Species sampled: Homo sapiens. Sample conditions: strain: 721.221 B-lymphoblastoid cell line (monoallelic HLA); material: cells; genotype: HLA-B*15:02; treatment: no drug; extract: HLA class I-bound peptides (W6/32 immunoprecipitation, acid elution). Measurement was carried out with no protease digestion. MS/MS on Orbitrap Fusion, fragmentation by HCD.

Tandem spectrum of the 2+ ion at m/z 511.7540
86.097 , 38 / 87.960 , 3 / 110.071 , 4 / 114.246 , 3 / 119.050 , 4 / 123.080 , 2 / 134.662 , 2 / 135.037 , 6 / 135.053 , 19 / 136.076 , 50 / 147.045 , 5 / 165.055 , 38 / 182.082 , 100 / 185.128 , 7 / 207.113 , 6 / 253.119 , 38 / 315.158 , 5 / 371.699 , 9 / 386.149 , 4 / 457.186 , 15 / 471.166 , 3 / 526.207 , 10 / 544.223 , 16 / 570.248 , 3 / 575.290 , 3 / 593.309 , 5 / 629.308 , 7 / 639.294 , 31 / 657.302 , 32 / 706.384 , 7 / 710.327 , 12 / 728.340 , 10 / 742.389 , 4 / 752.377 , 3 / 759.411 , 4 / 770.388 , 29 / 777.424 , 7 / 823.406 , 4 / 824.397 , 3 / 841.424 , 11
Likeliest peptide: TM[Oxidation]HASILAY, probability 98%
Chemical formula: C45H71N11O14S
Intensity explained: 74%
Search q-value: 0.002
Measured neutral mass: 1021.493 Da
Order not fixed by the main ion series: T1-H3
Fragment ions: 86.097 L/I immonium, 110.071 H immonium, 136.076 Y immonium, 182.082 y1, 185.128 int(LA), 253.119 y2, 386.149 b3, 457.186 b4, 526.207 b5-H2O, 544.223 b5, 593.309 b6-CH4SO, 629.308 a6, 639.294 b6-H2O, 657.302 b6, 742.389 a7, 752.377 b7-H2O, 770.388 b7, 777.424 b8-CH4SO, 823.406 b8-H2O, 841.424 b8